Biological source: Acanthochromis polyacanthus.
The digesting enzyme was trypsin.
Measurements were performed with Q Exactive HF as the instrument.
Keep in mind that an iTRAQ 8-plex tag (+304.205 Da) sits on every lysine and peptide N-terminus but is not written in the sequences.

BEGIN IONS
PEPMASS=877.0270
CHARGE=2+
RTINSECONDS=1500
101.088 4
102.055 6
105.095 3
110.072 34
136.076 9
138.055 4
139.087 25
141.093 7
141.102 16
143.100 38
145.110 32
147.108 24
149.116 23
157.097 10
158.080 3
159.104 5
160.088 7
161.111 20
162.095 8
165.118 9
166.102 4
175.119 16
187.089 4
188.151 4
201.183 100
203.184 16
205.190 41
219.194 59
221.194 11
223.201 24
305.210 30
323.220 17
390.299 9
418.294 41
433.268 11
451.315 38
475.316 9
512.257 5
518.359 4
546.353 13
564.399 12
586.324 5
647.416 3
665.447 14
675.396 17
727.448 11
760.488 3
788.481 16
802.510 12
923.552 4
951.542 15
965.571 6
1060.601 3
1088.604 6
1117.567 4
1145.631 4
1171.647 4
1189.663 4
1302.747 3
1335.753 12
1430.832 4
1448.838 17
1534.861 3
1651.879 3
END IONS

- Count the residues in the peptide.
  The peptide has 10 residues.

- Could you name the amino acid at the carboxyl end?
  Lysine, K.

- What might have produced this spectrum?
  IGAELYHTLK
Conf.: 99%

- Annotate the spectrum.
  {"451.315": "y1 +K", "564.399": "y2 +L", "665.447": "y3 +T", "802.510": "y4 +H", "965.571": "y5 +Y", "1335.753": "y9", "418.294": "b1 +I", "475.316": "b2 +G", "546.353": "b3 +A", "675.396": "b4 +E", "788.481": "b5 +L", "951.542": "b6 +Y", "1088.604": "b7 +H", "1189.663": "b8 +T", "1302.747": "b9 +L", "1171.647": "b8-18", "586.324": "b8-18(2+)", "390.299": "a1", "518.359": "a3", "760.488": "a5", "923.552": "a6", "1060.601": "a7", "102.055": "Imm-E", "110.072": "Imm-H", "136.076": "Imm-Y", "305.210": "whole tag"}

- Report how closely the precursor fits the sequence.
  From the calculated m/z, 877.0270, an error of 0.0 ppm follows.

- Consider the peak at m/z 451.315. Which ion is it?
  m/z 451.315 is identified as y1, representing the last residue (K), charge 1+.